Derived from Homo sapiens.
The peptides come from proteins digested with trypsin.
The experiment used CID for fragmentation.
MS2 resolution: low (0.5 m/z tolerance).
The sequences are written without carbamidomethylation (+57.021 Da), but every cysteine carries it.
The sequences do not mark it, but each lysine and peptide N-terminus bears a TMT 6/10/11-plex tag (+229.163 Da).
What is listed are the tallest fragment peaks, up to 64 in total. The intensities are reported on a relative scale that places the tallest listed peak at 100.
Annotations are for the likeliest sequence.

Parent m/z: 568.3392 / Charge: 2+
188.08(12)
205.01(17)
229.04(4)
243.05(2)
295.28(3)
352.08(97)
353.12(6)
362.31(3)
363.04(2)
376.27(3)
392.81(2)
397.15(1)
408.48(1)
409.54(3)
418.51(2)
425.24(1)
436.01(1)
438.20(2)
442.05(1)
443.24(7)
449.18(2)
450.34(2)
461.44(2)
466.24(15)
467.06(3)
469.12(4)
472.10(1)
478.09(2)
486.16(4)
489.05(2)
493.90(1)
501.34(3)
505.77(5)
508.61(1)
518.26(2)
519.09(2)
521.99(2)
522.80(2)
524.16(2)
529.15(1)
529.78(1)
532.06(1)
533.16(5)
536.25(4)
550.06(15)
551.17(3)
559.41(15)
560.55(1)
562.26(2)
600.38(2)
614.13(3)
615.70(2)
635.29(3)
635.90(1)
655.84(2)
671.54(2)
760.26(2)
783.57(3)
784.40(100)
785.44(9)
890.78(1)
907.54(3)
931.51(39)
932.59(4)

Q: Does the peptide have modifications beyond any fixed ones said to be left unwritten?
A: No modifications to list.

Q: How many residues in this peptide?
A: A total of 8 residues.

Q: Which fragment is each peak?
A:
- 205.01: y1 +W
- 352.08: y2 +F
- 635.29: y5 +LGI
- 501.34: b3 +TGL
- 784.40: b6 +LGI
- 931.51: b7 +F
- 188.08: y1-17
- 559.41: p-18^2+
- 353.12: y2 isotope
- 785.44: b6 isotope
- 932.59: b7 isotope

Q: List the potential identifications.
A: TGLLGIFW (0.95)